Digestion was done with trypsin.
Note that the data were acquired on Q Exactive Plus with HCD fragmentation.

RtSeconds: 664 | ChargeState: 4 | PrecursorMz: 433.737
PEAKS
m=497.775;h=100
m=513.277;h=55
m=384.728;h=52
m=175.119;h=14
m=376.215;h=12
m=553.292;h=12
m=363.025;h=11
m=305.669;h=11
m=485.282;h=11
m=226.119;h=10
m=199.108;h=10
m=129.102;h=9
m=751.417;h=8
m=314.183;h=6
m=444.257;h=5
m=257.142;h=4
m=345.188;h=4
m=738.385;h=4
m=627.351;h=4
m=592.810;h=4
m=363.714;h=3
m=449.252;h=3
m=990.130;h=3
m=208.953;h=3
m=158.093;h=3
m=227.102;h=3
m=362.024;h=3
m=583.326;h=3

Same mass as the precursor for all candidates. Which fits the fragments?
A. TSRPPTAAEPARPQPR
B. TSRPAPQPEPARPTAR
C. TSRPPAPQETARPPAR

It's B: TSRPAPQPEPARPTAR. Match counts for b and y ions: 2 for A, 10 for B and 6 for C.

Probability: 99%
Peaks accounted for:
497.78: y9^2
513.28: b5
384.73: y7^2
175.12: y1
376.22: y7-NH3^2
553.29: y10-NH3^2
305.67: b6^2
485.28: a5
226.12: int PQ
199.11: int PT
751.42: y7-NH3
444.26: y4
257.14: b5^2
345.19: b3
738.39: b7
449.25: y8^2
158.09: y1-NH3
227.10: int PE
583.33: y5-NH3